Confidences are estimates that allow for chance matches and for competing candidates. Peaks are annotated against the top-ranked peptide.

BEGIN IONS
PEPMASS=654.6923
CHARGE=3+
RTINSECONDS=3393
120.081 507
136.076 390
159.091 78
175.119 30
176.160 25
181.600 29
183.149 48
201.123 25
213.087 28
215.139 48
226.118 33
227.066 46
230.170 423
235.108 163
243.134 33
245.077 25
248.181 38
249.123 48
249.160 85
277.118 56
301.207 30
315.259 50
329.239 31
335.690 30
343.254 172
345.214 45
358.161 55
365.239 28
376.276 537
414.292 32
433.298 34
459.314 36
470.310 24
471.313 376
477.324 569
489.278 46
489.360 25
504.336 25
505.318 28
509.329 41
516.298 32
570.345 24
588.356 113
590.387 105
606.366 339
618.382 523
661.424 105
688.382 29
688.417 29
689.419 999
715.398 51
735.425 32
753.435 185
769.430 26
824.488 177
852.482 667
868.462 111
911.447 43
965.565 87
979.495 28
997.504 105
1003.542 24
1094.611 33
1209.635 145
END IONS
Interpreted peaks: 376.276 y1+, 477.324 y2+, 606.366 y3+, 753.435 y4+, 868.462 y5+, 997.504 y6+, 343.254 b1+, 471.313 b2+, 618.382 b3+, 689.419 b4+, 852.482 b5+, 965.565 b6+, 1094.611 b7+, 1209.635 b8+, 459.314 y2-H2O+, 588.356 y3-H2O+, 735.425 y4-H2O+, 979.495 y6-H2O+, 315.259 a1+, 590.387 a3+, 661.424 a4+, 824.488 a5+, 215.139 IE-CO internal, 227.066 ED-H2O internal, 235.108 AY internal, 243.134 IE internal, 245.077 ED internal, 249.123 FE-CO internal, 277.118 FE internal, 358.161 IED internal, 120.081 Imm-F, 136.076 Imm-Y, 230.170 whole tag
Best match: [+229.1629]-LQFAYIEDFETK[+229.1629] (confidence 0.99)
PTMs: a TMT 6/10/11-plex tag on the N-terminus and a TMT 6/10/11-plex tag on K12; Calculated monoisotopic mass: 1961.0552 Da; Error: -0.1 ppm; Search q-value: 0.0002; Order taken from the database: none

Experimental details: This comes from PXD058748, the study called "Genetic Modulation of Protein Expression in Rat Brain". Biological source: Rattus norvegicus. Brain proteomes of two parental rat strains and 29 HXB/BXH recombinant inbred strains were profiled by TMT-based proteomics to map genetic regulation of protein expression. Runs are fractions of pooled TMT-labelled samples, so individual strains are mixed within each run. Conditions of this sample: material: whole brain. The proteins were cleaved with trypsin. Recorded with HCD fragmentation (instrument: Orbitrap Fusion).